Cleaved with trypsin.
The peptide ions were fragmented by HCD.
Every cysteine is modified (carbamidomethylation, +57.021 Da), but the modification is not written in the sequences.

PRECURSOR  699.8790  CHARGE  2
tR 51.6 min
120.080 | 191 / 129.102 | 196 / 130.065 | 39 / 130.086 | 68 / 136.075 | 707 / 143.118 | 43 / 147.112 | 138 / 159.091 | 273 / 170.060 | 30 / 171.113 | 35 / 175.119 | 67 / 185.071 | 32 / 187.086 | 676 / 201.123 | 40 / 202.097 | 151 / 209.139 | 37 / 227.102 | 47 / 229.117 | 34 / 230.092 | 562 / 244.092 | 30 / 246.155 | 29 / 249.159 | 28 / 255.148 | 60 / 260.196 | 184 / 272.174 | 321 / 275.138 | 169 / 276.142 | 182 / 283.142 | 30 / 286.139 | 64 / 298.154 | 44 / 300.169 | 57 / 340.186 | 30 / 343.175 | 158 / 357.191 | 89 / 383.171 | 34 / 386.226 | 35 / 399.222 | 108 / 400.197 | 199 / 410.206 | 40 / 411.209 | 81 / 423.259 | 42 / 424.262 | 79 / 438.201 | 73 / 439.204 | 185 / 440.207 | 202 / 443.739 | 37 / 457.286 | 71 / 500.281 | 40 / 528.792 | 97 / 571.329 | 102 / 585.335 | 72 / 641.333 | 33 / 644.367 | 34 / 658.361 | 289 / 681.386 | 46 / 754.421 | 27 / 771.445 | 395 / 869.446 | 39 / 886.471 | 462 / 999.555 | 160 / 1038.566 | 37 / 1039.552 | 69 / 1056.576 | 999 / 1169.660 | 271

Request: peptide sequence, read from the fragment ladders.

At charge 2+, a precursor m/z of 699.8790 gives a neutral mass of 1397.743 Da.

Start at 19.018 (water plus a proton) and follow the y series from the C-terminus:
y1 175.119: +156.101 = R
y2 272.174: +97.055 = P
y4 457.286: +185.112 = a gap, perhaps G + K
y5 571.329: +114.043 = N
y6 658.361: +87.032 = S
y7 771.445: +113.084 = L/I
y8 886.471: +115.026 = D
y9 999.555: +113.084 = L/I
y10 1056.576: +57.021 = G
y11 1169.660: +113.084 = L/I
Subtracting the last y ion from MH+: 229.09 = a gap, perhaps Q + T

b series, N-terminal end first, starting from the mass of a proton (1.007):
b? 230.092: +229.085 = a gap, perhaps D + N
b? 343.175: +113.083 = L/I
b? 400.197: +57.022 = G

Reading, N- to C-terminus: <229.085>LGLDLSN<185.112>PR (unresolved stretches are given as masses). Mass does not tell L from I, so L stands for either.

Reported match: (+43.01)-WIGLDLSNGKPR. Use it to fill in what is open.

- (+43.01)-W: calculated 229.085, observed 229.085
- GK: calculated 185.116, observed 185.112
Whole peptide: calculated 1397.742 Da, measured 1397.743.

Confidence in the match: 99%
Labelled peaks: 175.12: y1; 272.17: y2; 457.29: y4; 571.33: y5; 658.36: y6; 771.45: y7; 386.23: y7^2; 886.47: y8; 443.74: y8^2; 999.56: y9; 500.28: y9^2; 1056.58: y10; 528.79: y10^2; 1169.66: y11; 585.34: y11^2; 230.09: b1; 343.18: b2; 400.20: b3; 641.33: y6-NH3; 754.42: y7-NH3; 869.45: y8-NH3; 1038.57: y10-H2O; 1039.55: y10-NH3; 202.10: a1; 143.12: IG-CO internal; 171.11: IG internal; 201.12: LS internal; 229.12: LD internal; 286.14: GLD internal; 399.22: IGLD internal; 159.09: imm. W